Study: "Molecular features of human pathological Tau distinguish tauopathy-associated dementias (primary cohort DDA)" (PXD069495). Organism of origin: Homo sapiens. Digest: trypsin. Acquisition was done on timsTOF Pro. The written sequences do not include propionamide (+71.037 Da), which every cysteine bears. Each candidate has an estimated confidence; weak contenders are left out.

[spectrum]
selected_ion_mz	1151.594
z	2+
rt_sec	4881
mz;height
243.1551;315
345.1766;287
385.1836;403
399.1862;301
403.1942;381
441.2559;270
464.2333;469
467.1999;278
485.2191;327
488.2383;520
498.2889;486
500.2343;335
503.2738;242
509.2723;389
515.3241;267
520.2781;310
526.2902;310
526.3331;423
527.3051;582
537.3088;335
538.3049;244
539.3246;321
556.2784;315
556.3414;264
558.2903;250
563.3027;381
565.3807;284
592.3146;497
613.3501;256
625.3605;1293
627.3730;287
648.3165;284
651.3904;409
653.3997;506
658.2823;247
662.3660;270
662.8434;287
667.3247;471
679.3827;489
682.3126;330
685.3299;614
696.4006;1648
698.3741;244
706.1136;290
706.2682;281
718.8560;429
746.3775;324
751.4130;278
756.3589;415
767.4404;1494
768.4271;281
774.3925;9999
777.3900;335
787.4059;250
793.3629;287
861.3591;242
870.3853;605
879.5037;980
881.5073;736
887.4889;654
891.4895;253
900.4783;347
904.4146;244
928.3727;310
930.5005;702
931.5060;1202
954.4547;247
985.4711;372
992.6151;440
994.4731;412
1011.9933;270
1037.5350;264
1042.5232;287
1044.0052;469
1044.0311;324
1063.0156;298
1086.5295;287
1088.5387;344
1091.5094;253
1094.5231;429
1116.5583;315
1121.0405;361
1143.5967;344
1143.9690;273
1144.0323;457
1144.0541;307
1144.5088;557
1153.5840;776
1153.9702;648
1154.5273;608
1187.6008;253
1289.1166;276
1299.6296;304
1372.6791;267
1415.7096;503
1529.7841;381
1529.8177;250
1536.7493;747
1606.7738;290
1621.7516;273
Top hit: VVNQLAAAYEQDLLPGGCTLR
P(correct): 90%
Modified residues: only the fixed ones
Elemental formula: C100H164N28O32S
Calculated mass: 2301.1787 Da
Matched intensity: 38%
Backbone bonds with an ion: 8 of 20
Protein's organism: Homo sapiens
Measured neutral mass: 2301.173 Da
Residues the ladder does not order: V1-A6, E10-Q11, D12-L13, P15-G17, C18-R21
Fragment matches:
537.3088 → b5-NH3
558.2903 → y10^2+
563.3027 → y4
625.3605 → b6
679.3827 → b7-NH3
696.4006 → b7
767.4404 → b8
774.3925 → y7
887.4889 → y8
930.5005 → b9
1042.5232 → b10-NH3
1044.0052 → y19-NH3^2+
1187.6008 → b11
1372.6791 → y12
1415.7096 → b13
1606.7738 → y14